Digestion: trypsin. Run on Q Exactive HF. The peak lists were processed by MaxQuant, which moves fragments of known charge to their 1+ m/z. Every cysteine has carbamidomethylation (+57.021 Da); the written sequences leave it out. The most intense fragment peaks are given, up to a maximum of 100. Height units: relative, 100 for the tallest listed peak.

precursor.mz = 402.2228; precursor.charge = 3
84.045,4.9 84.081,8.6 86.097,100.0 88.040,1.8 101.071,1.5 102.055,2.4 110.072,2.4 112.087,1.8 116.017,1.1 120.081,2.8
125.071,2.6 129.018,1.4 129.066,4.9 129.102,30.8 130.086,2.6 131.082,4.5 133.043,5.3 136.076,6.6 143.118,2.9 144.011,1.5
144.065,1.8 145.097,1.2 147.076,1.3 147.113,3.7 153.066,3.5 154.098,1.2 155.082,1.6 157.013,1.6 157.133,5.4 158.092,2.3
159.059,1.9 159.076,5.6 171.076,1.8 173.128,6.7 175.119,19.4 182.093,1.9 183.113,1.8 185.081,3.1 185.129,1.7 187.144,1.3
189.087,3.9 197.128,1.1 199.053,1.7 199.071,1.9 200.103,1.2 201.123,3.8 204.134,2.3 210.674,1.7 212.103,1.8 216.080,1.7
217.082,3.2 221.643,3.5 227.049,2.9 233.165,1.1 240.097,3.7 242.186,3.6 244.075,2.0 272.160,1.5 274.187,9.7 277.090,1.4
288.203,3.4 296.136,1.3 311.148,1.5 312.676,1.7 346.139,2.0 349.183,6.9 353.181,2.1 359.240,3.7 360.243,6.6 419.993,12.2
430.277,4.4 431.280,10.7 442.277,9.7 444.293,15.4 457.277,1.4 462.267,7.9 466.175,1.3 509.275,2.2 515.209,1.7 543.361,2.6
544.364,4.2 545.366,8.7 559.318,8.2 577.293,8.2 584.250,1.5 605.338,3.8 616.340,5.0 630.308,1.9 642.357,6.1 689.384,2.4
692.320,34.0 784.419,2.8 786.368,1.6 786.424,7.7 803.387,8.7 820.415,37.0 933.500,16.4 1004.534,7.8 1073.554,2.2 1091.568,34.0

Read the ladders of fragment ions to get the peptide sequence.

The precursor sits at m/z 402.2228 with charge 3+, so the neutral mass is 1203.647 Da.

Reading from the C-terminal end, the y series starts at water plus a proton (19.018):
y1 175.119: +156.101 = R
y3 349.183: +174.064 = a mass that would fit S + S
y4 462.267: +113.084 = L/I
y5 577.293: +115.026 = D
y6 692.320: +115.027 = D
y7 820.415: +128.095 = K
y8 933.500: +113.085 = L/I
y9 1004.534: +71.034 = A
y10 1091.568: +87.034 = S
Delta mass, final y ion to intact peptide (MH+): 113.09 = L/I

Here is the b series, read from the N-terminus and starting from a proton (1.007):
b2 201.123: +200.116 = perhaps L/I + S, or T + V (order unknown)
b3 272.160: +71.037 = A

These steps get as far as LSALKDDL[gap 174.064]R, leaving the gaps open. Mass does not tell L from I, so L stands for either.

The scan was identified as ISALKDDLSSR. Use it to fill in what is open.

- SS: calculated 174.064, observed 174.064
Total: 1203.646 Da calculated, 1203.647 Da from the precursor.

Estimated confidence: high
Assigned peaks: 175.119 = y1, 349.183 = y3, 462.267 = y4, 577.293 = y5, 692.320 = y6, 820.415 = y7, 933.500 = y8, 1004.534 = y9, 1091.568 = y10, 201.123 = b2, 272.160 = b3, 158.092 = y1-NH3, 803.387 = y7-NH3, 1073.554 = y10-H2O, 183.113 = b2-H2O, 173.128 = a2, 131.082 = int(SA-CO), 157.133 = int(AL-CO), 159.076 = int(SA), 185.129 = int(AL), 242.186 = int(LK), 84.081 = immonium K-NH3, 86.097 = immonium L/I, 88.040 = immonium D, 112.087 = immonium R-NH3